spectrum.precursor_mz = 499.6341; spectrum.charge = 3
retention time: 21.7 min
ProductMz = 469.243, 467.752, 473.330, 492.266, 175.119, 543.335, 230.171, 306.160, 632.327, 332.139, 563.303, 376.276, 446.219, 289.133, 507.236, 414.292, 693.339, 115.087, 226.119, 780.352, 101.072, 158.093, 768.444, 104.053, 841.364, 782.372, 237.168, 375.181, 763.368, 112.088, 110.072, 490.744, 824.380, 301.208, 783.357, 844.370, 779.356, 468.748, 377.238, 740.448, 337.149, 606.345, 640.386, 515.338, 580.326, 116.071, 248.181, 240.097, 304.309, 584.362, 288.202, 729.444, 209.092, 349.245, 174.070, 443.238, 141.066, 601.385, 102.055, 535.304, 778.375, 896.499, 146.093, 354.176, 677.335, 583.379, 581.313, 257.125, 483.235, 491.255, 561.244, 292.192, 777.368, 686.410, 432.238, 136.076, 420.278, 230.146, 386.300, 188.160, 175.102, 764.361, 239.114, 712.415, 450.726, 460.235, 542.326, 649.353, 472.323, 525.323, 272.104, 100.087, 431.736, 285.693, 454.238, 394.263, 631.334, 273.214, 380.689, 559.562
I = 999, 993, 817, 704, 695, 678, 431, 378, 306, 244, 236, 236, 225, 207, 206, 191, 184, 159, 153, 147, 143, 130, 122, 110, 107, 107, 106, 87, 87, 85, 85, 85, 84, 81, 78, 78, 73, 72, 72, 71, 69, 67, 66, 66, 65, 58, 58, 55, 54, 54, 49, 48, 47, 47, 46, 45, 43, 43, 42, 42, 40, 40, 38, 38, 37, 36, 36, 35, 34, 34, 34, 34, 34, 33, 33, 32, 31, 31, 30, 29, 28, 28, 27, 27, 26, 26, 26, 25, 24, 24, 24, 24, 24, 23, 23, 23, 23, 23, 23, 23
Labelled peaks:
101.072 Q immonium
102.055 E immonium
230.171 whole tag
237.168 y2++
273.214 a1+
301.208 b1+
354.176 int. PQQ
376.276 y1+
386.300 a2+
414.292 b2+
473.330 y2+
515.338 a3+
525.323 b3-H2O+
543.335 b3+
583.379 y3-H2O+
584.362 y3-NH3+
601.385 y3+
640.386 b4+
712.415 y4-NH3+
729.444 y4+
740.448 a5+
768.444 b5+
896.499 b6+
Sequence: [+229.1629]-AIEPQQQPK[+229.1629], 0.99
PTMs: a TMT 6/10/11-plex tag on the N-terminus and a TMT 6/10/11-plex tag on K9; Elemental formula: C61[13C]8H115N15[15N]2O19; Explained intensity: 28%; Bond coverage: 8 of 8; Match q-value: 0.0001; Precursor neutral mass: 1495.880 Da; Residues whose order the peaks leave open: none

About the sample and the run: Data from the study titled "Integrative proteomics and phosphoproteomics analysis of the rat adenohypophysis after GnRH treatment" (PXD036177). Organism of origin: Rattus norvegicus. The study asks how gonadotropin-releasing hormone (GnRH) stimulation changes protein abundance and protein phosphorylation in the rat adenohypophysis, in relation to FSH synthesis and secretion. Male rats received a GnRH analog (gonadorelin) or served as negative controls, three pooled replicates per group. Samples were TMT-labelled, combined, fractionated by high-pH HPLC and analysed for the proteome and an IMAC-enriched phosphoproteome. Sample conditions: material: adenohypophysis; multiplexed conditions: negative control and GnRH (gonadorelin) treated. Digestion of the proteins employed trypsin. The fragmentation method was HCD, and the measurements were made on Q Exactive HF.